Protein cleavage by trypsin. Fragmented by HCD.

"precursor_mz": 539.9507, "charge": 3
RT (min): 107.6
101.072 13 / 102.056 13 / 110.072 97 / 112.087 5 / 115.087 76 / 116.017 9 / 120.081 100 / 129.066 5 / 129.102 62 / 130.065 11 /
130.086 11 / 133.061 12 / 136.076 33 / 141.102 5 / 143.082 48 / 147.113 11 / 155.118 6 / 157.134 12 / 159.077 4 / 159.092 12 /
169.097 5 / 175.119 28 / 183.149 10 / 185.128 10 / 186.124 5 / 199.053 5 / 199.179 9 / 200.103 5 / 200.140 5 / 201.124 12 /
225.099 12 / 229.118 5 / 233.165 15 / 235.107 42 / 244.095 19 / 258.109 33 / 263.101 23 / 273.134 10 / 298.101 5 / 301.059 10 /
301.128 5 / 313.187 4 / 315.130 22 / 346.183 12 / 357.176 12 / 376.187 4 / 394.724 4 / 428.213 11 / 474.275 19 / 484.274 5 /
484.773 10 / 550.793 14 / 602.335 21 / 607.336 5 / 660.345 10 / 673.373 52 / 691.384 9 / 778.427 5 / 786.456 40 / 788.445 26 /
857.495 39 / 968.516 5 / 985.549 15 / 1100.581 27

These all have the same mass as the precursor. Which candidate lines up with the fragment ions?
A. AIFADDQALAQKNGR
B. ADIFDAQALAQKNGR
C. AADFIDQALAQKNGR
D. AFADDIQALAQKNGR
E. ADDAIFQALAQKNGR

Final answer: C, AADFIDQALAQKNGR. How many b and y ions match? 11 for A, 8 for B, 13 for C, 9 for D and 8 for E.

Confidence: very high
Assignments: 175.119 y1, 346.183 y3, 474.275 y4, 602.335 y5, 673.373 y6, 786.456 y7, 857.495 y8, 985.549 y9, 1100.581 y10, 550.793 y10^2+, 607.336 y11^2+, 143.082 b2, 258.109 b3, 115.087 a2, 157.134 internal-AL-CO, 185.128 internal-AL, 200.103 internal-QA, 201.124 internal-ID-CO, 229.118 internal-ID, 235.107 internal-DF-CO, 244.095 internal-DQ, 263.101 internal-DF, 313.187 internal-QAL, 315.130 internal-DQA, 357.176 internal-IDQ, 376.187 internal-DFI, 428.213 internal-IDQA, 101.072 imm(Q), 112.087 imm(R-NH3), 120.081 imm(F)